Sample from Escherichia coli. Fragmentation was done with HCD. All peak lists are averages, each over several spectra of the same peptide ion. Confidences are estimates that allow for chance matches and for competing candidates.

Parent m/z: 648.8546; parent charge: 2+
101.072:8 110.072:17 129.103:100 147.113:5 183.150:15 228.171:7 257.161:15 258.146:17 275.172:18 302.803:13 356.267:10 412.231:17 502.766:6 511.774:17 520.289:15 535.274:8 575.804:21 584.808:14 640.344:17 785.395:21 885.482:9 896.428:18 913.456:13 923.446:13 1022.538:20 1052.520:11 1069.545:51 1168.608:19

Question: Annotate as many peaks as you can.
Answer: 147.113: y1+ +K, 275.172: y2+ +Q, 412.231: y3+ +H, 785.395: y7+, 913.456: y8+ +Q, 1069.545: y10+ +GV, 535.274: y10++, 1168.608: y11+ +V, 584.808: y11++, 228.171: b2+ +KV, 885.482: b9+, 1022.538: b10+ +H, 511.774: b10++, 575.804: b11++ +Q, 129.103: y1-H2O+, 257.161: y2-H2O+, 258.146: y2-NH3+, 896.428: y8-NH3+, 1052.520: y10-NH3+, 502.766: b10-H2O++, 640.344: p-NH3++, 101.072: imm. Q, 110.072: imm. H

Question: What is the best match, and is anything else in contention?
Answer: KVGVQNGTTHQK (firm)

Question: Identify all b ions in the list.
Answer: b2, b9, b10 and b11.